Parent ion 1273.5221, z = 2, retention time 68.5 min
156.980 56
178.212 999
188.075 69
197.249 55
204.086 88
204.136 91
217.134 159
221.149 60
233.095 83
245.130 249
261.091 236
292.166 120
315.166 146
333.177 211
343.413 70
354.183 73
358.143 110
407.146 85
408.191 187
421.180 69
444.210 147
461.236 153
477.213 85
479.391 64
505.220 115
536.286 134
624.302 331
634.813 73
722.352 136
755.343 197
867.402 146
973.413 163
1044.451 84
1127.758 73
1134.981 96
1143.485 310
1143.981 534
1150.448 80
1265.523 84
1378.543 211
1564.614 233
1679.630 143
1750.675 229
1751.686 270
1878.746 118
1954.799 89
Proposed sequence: MEPFYKADGESC[+57.0215]SASMMYQEGK (99%)
Formula: C107H160N26O38S4; Mass error: +1.1 ppm; Matched intensity: 71%; Bonds covered: 15 of 21; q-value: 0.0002; Stretches of unproven order: M1-E2, G9-E10, S11-S13, S15-M16, G21-K22
Identified fragments: 204.136 [y2], 333.177 [y3], 461.236 [y4], 624.302 [y5], 755.343 [y6], 973.413 [y8], 1044.451 [y9], 1378.543 [y12], 1564.614 [y14], 1679.630 [y15], 1750.675 [y16], 1878.746 [y17], 1143.485 [y20^2], 261.091 [b2], 358.143 [b3], 505.220 [b4], 867.402 [b7], 315.166 [y3-H2O], 444.210 [y4-NH3], 1134.981 [y20-NH3^2], 233.095 [a2], 217.134 [internal PF-CO], 245.130 [internal PF], 292.166 [internal YK], 408.191 [internal PFY], 536.286 [internal PFYK], 722.352 [internal PFYKAD], 1143.981 [y20^2+i], 1751.686 [y16+i]

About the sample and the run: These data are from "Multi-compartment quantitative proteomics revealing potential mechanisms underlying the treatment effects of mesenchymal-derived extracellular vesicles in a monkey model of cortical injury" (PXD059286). Sample origin: Macaca mulatta. The sample: material: depleted plasma; health: cortical injury of primary motor cortex; time: 14 days after injury (before second infusion). Proteins were digested with trypsin. Acquisition details: instrument Orbitrap Fusion Lumos, fragmentation HCD.